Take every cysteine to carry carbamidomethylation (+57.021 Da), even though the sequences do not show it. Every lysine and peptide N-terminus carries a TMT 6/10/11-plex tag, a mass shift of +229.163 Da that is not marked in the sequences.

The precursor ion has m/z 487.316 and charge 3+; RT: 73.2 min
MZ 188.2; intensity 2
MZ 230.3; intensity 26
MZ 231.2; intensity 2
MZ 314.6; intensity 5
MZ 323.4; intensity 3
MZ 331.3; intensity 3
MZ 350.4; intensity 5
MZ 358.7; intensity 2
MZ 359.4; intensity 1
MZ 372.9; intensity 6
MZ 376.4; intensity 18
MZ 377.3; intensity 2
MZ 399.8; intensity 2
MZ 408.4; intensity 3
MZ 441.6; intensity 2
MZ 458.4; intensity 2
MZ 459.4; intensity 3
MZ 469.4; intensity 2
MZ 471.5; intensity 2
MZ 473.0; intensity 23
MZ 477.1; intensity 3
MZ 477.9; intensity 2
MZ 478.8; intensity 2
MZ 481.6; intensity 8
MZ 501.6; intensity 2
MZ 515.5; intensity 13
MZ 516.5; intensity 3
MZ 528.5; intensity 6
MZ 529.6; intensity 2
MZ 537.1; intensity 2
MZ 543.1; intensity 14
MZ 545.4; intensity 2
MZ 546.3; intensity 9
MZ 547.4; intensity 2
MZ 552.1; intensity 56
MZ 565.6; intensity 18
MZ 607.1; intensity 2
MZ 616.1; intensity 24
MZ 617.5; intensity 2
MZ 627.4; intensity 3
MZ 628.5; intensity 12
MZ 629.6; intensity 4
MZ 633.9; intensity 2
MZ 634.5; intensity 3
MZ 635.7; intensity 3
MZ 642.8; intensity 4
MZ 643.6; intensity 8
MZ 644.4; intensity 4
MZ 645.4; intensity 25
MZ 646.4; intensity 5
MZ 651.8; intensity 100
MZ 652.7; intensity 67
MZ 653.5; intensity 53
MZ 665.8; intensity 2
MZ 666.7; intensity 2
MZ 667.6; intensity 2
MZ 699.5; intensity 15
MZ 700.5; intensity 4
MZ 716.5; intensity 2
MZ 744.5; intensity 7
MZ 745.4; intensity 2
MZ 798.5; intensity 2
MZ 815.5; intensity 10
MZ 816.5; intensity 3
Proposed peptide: TGASVVAIRK
How sure: firm, 99%
Elemental formula: C59[13C]8H120N16[15N]2O17
Cleavages seen: 6 of 9
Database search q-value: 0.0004
From protein: Heterochromatin protein 1-binding protein 3 (Hp1bp3, Q3TEA8)
Species: Mus musculus
Precursor neutral mass: 1458.926 Da
Residues the ladder does not order: A7-R9
Annotated peaks: 230.3 b3 2+, 331.3 b1, 376.4 y1, 377.3 y1 isotope, 459.4 b3, 481.6 precursor-H2O 3+, 537.1 y8 2+, 543.1 b9 2+, 546.3 b4, 547.4 b4 isotope, 565.6 y9 2+, 628.5 y3-NH3, 629.6 y3-NH3 isotope, 645.4 b5 or y3, 699.5 y4-NH3, 700.5 y4-NH3 isotope, 744.5 b6, 745.4 b6 isotope, 815.5 b7 or y5

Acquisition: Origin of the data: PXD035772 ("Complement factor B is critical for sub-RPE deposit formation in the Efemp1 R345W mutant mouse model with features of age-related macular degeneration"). Taxonomy: Mus musculus. The study tests whether alternative complement pathway factor B (Cfb) is needed for sub-RPE deposit formation in Efemp1 R345W knock-in mice, a model with features of age-related macular degeneration. Eye proteomes from aged mice of different genotypes were compared by TMT11 multiplexed quantitative proteomics. All runs are fractions of one pooled labelled sample. Digestion enzyme: trypsin. The spectra come from Orbitrap Fusion Lumos, and fragmentation was by CID. Expect fragment mass errors of up to 0.5 m/z.